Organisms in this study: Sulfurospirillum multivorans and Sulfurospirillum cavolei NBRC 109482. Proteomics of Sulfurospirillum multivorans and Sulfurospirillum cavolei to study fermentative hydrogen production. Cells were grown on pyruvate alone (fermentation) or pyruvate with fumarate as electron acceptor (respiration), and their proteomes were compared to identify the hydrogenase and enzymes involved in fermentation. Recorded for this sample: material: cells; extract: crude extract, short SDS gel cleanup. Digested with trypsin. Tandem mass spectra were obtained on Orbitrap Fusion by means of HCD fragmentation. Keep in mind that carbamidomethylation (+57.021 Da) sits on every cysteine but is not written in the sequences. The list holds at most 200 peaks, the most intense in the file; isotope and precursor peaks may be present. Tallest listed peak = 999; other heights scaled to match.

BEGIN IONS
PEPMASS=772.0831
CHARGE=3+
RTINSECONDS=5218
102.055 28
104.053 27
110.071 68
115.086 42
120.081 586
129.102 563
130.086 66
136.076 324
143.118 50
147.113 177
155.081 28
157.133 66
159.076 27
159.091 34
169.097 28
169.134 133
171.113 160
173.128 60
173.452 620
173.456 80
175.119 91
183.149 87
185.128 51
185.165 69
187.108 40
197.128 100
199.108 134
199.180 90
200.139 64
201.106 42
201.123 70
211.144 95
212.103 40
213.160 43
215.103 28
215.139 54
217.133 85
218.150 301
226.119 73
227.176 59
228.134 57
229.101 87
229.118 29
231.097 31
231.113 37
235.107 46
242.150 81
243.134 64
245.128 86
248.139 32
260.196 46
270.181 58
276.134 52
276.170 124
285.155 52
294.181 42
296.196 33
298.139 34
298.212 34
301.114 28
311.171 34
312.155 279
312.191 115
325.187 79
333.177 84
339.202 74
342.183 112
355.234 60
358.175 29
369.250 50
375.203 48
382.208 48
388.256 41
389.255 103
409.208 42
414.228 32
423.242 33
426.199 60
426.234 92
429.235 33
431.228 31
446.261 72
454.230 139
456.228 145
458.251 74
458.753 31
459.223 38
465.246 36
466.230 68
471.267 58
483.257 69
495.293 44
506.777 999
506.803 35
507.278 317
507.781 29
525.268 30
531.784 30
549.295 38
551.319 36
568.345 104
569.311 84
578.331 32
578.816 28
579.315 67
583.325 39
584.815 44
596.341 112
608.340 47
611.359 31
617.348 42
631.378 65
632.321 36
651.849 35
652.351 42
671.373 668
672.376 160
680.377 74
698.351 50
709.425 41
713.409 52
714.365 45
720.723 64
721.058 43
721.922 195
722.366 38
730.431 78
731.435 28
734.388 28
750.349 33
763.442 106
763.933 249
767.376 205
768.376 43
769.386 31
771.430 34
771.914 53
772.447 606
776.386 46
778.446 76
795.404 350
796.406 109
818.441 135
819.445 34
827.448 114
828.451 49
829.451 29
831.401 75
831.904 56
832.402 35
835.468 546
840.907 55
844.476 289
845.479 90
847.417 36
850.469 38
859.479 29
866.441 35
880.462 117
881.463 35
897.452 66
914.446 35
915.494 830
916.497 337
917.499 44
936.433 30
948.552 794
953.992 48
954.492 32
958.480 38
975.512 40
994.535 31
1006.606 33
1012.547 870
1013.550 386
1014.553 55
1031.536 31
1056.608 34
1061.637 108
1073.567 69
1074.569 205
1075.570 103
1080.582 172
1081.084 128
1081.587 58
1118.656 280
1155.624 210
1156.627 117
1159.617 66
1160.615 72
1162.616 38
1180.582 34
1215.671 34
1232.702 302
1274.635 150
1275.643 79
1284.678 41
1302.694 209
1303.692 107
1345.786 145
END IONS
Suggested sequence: FKLPMLNPVDFPPFPQIDAK 99%
Modified residues: none | Chemical formula: C112H168N24O27S | Calculated monoisotopic mass: 2313.2231 Da | Precursor error: +1.9 ppm | Matched intensity: 47% | Cleavages seen: 16 of 19 | Source protein: Beta sliding clamp (dnaN, A0AA86AKS2) | Residues: 105-124 | Stretches of unproven order: F1-K2, P4-M5, P15-Q16
Marked peaks: 147.113: y1 | 218.150: y2 | 333.177: y3 | 446.261: y4 | 671.373: y6 | 818.441: y7 | 915.494: y8 | 458.251: y8^2 | 1012.547: y9 | 506.777: y9^2 | 1159.617: y10 | 1274.635: y11 | 276.170: b2 | 389.255: b3 | 617.348: b5 | 730.431: b6 | 844.476: b7 | 471.267: b8^2 | 1155.624: b10 | 1302.694: b11 | 651.849: b11^2 | 129.102: y1-H2O | 130.086: y1-NH3 | 200.139: y2-H2O | 201.123: y2-NH3 | 429.235: y4-NH3 | 994.535: y9-H2O | 713.409: b6-NH3 | 827.448: b7-NH3 | 414.228: b7-NH3^2 | 569.311: b10-H2O^2 | 1284.678: b11-H2O | 311.171: internal NPV | 312.155: internal PVD | 325.187: internal LNP | 339.202: internal PQI | 342.183: internal LPM | 426.199: internal NPVD | 454.230: internal PQID | 456.228: internal PMLN | 459.223: internal PVDF | 525.268: internal PQIDA | 583.325: internal PFPQI | 652.351: internal PMLNPV | 680.377: internal PPFPQI | 698.351: internal PFPQID | 104.053: imm(M) | 120.081: imm(F) | 458.753: y8^2 M+1 | 507.278: y9^2 M+1 | 507.781: y9^2 M+2 | 672.376: y6 M+1 | 731.435: b6 M+1 | 819.445: y7 M+1 | 828.451: b7-NH3 M+1 | 829.451: b7-NH3 M+2 | 845.479: b7 M+1 | 916.497: y8 M+1 | 917.499: y8 M+2 | 1013.550: y9 M+1 | 1014.553: y9 M+2 | 1156.627: b10 M+1 | 1160.615: y10 M+1 | 1275.643: y11 M+1 | 1303.692: b11 M+1